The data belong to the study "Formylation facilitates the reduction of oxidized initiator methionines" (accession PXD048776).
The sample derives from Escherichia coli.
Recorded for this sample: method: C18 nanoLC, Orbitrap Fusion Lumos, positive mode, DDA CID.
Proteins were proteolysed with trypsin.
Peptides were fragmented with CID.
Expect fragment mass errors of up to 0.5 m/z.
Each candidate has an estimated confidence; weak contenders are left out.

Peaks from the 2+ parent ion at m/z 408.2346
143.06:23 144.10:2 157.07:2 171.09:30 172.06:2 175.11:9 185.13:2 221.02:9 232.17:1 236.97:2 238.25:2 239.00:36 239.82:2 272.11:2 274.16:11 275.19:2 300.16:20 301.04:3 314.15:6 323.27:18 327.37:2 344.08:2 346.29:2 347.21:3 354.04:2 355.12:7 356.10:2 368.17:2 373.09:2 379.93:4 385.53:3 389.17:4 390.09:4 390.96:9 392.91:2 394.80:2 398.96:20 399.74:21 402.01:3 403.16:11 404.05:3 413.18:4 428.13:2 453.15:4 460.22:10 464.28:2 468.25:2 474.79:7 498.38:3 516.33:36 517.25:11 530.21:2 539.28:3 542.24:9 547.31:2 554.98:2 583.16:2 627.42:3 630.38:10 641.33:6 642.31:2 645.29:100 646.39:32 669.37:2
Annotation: 175.11 -> y1, 274.16 -> y2, 403.16 -> y3, 516.33 -> y4, 645.29 -> y5, 323.27 -> y5^2, 171.09 -> b2, 300.16 -> b3, 413.18 -> b4, 542.24 -> b5, 641.33 -> b6, 498.38 -> y4-18, 627.42 -> y5-18, 143.06 -> a2, 404.05 -> y3 iso1, 517.25 -> y4 iso1, 642.31 -> b6 iso1, 646.39 -> y5 iso1
Proposed peptide: GIELEVR - 99%
Calculated monoisotopic mass: 814.4549 Da
Explained intensity: 61%
Bonds covered: 5 of 6
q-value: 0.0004
From protein: PTS system mannose-specific EIIAB component (manX, P69799)
Position in protein: 298-304
Precursor neutral mass: 814.455 Da
Stretches of unproven order: G1-I2